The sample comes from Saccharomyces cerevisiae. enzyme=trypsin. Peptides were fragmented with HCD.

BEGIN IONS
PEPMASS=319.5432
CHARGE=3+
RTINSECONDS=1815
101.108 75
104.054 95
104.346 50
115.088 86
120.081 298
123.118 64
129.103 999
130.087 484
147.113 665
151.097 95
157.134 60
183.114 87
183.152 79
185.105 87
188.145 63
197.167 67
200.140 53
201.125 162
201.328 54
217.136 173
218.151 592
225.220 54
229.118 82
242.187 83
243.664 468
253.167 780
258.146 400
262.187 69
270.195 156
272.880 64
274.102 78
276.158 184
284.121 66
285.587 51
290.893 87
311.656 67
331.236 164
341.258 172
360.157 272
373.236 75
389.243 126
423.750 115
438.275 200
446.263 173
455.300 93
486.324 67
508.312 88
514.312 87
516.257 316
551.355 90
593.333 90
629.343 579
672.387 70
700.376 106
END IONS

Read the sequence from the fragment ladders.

Charge 3+ and m/z 319.5432 put the neutral mass of the precursor at 955.608 Da.

In the y series, reading runs from the C-terminus and begins at water plus a proton (19.018):
y1 147.113: +128.095 = K
y2 276.158: +129.045 = E
y3 389.243: +113.085 = L/I
From the last y ion to the intact peptide (MH+): 567.37 = a gap, not read here

b series, N-terminal residue first, counted from a proton (1.007):
b2 242.187: +241.180 = tentatively K + L/I, order unknown
b3 341.258: +99.071 = V
b4 455.300: +114.042 = N

Joining the ladders at b 455.300 and y 389.243: 113.08 = L/I

Together the steps give (241.180 Da)VNLLEK, with each open stretch written as its mass. Read L as L or I.

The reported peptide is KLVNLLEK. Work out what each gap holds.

KL accounts for the 241.180 gap (calc. 241.179).
The peptide's calculated mass is 955.607 Da.

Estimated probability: 99%
Fragment annotation: y1 147.113 | y2 276.158 | y3 389.243 | b2 242.187 | b3 341.258 | b4 455.300 | y1-H2O 129.103 | y1-NH3 130.087 | y2-H2O 258.146 | b4-NH3 438.275 | b5-NH3 551.355 | a1 101.108
Likely also present: IRPFDIAK, 3+, precursor 320.53. Ions: y2 218.151 | b2 270.195 | y3 331.236 | y4 446.263 | y5 593.333 | b5 629.343